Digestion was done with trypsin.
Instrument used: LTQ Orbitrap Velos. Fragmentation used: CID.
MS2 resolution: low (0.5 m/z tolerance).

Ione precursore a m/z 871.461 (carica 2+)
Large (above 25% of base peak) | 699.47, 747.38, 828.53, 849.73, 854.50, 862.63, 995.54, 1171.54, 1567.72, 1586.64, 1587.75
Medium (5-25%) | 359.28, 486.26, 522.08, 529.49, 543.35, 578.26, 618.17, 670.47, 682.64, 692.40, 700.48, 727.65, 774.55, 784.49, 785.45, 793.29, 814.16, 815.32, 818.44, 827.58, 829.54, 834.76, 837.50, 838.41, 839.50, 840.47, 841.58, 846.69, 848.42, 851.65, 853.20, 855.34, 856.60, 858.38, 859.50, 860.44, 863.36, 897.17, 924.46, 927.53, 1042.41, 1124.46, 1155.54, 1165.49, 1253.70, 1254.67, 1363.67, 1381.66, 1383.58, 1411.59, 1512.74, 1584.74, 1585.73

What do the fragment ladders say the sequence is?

The precursor sits at m/z 871.461 with charge 2+, so the neutral mass is 1740.907 Da.

The y ladder begins at 19.018 (water plus a proton) and is read from the C-terminus:
y ion 359.28: +340.26 = a gap of unknown composition
y ion 837.50: +478.22 = a gap of unknown composition
y ion 924.46: +86.96 = S
y ion 995.54: +71.08 = A
y ion 1124.46: +128.92 = E
y ion 1253.70: +129.24 = E
y ion 1381.66: +127.96 = Q
Gap between the last y ion and the whole peptide (MH+): 360.25 = M with the terminal +229.16

b series, read from the N-terminus, beginning at a proton (1.007):
b ion 618.17: +617.16 = a gap of unknown composition
b ion 747.38: +129.21 = E
b ion 818.44: +71.06 = A
b ion 1042.41: +223.97 = maybe H + S; order not shown
b ion 1155.54: +113.13 = L/I
b ion 1383.58: +228.04 = a gap of unknown composition
b ion 1567.72: +184.14 = maybe A + L/I, or P + S; order not shown
The gap from the last b ion to the whole peptide (MH+, less water) is 156.18, which corresponds to R

b 1042.41 plus y 837.50 differs from the neutral mass plus two protons by 136.99 = H

Partial sequence: (tmt)-MQEEASHL[228.04][184.14]R. Each L may be isoleucine.

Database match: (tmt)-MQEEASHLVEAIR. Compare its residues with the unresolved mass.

228.04: VE, 228.111 by calculation
184.14: AI, 184.121 by calculation
Calculated mass 1740.903 Da; observed 1740.907 Da.

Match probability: 0.99
Assigned peaks: y3 359.28, y7 837.50, y8 924.46, y9 995.54, y10 1124.46, y11 1253.70, y12 1381.66, b3 618.17, b4 747.38, b5 818.44, b7 1042.41, b8 1155.54, b10 1383.58, b12 1567.72, y12-H2O 1363.67, prec-H2O++ 862.63